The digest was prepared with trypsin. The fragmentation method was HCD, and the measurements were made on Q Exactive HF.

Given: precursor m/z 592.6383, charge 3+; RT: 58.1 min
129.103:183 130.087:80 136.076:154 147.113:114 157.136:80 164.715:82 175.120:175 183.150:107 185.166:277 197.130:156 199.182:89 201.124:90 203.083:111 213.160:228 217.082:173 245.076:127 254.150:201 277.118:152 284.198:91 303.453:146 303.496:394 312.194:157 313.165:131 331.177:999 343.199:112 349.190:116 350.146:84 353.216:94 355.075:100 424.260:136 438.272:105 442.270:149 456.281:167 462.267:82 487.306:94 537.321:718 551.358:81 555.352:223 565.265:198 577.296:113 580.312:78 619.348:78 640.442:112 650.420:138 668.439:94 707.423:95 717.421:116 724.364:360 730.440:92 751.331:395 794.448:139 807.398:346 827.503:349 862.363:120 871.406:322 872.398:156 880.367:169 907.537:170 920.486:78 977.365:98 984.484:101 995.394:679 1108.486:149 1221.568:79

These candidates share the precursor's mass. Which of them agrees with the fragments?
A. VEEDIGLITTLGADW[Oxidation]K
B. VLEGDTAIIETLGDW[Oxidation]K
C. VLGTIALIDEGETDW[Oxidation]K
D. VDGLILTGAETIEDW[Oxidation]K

Option: C; peptide: VLGTIALIDEGETDW[Oxidation]K. How many b and y ions match? 2 for A, 3 for B, 11 for C and 3 for D.

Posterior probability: 90%
Peaks accounted for: y2-H2O at 331.177; y8 at 995.394; y6 at 751.331; a2 at 185.166; b2 at 213.160; b6 at 555.352; y4 at 565.265; y1-H2O at 129.103; y7 at 880.367; y9 at 1108.486; b7-H2O at 650.420; y7-H2O at 862.363; y2 at 349.190; y1 at 147.113; GTIA internal at 343.199; a7 at 640.442; b7 at 668.439; b4-H2O at 353.216; y1-NH3 at 130.087; y10 at 1221.568